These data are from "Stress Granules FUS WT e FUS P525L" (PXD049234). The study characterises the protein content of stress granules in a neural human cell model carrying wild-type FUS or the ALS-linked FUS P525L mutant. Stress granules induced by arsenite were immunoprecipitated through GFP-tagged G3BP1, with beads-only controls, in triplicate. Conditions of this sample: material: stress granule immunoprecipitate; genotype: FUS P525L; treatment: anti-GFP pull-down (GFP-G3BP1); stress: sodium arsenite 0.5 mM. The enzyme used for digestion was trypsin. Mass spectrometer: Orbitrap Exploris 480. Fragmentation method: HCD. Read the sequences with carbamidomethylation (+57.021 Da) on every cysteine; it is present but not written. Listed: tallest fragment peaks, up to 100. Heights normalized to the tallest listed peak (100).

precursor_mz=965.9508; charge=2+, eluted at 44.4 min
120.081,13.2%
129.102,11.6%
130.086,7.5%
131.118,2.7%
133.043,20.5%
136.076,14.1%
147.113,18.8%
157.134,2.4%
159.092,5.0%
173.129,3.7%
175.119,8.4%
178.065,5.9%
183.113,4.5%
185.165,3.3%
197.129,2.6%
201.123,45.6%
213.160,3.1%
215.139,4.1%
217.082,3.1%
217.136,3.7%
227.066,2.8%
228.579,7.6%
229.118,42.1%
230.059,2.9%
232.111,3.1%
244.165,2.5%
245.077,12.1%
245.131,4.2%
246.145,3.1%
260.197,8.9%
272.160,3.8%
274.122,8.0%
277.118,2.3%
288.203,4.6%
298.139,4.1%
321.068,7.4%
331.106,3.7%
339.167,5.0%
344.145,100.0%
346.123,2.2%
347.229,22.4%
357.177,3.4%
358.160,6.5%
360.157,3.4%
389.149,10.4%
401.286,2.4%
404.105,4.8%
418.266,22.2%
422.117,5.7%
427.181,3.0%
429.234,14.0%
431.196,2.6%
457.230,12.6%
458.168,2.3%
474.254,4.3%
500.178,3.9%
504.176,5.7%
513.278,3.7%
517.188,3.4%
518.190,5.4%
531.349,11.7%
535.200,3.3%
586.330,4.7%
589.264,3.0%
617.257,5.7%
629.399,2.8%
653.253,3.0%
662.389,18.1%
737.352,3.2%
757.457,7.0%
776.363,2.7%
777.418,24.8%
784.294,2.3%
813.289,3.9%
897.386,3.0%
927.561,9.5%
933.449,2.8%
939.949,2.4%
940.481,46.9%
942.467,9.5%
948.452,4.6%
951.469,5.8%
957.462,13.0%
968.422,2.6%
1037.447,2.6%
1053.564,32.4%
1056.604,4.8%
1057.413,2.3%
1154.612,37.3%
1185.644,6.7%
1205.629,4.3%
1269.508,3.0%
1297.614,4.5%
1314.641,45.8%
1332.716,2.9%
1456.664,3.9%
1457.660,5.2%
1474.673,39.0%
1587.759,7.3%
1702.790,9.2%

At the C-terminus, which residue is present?
Lysine [K].

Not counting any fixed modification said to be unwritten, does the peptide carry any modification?
No reportable modification.

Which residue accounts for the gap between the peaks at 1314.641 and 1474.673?
That is a gap of 160.032, so it matches cysteine (C) with carbamidomethylation (residue mass 160.031).

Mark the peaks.
m/z 129.102: y1-H2O
m/z 130.086: y1-NH3
m/z 133.043: imm. C(cam)
m/z 136.076: imm. Y
m/z 147.113: y1
m/z 197.129: int TL-H2O
m/z 201.123: a2
m/z 215.139: int TL
m/z 217.082: int ED-CO
m/z 217.136: int ML-CO
m/z 227.066: int ED-H2O
m/z 229.118: b2
m/z 245.077: int ED
m/z 245.131: int ML
m/z 260.197: y2
m/z 272.160: int LAS
m/z 274.122: int LC
m/z 321.068: int CC
m/z 344.145: b3
m/z 347.229: y3
m/z 358.160: int EDL
m/z 360.157: int DML
m/z 389.149: int DLC
m/z 404.105: int CCT-H2O
m/z 418.266: y4
m/z 422.117: int CCT
m/z 429.234: a4
m/z 431.196: int DMLA
m/z 457.230: b4
m/z 518.190: int EDLC
m/z 531.349: y5
m/z 535.200: int LCCT
m/z 589.264: a5
m/z 617.257: b5
m/z 662.389: y6
m/z 777.418: y7
m/z 940.481: y8
m/z 1053.564: y9
m/z 1154.612: y10
m/z 1269.508: b10
m/z 1297.614: y11-NH3
m/z 1314.641: y11
m/z 1456.664: y12-H2O
m/z 1457.660: y12-NH3
m/z 1474.673: y12
m/z 1587.759: y13
m/z 1702.790: y14

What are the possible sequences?
VEDLCCTLYDMLASIK, 99%

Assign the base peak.
The ion observed at m/z 344.145 is b3. It represents the first 3 residues (VED), charge 1+.

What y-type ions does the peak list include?
y1, y2, y3, y4, y5, y6, y7, y8, y9, y10, y11, y12, y13 and y14.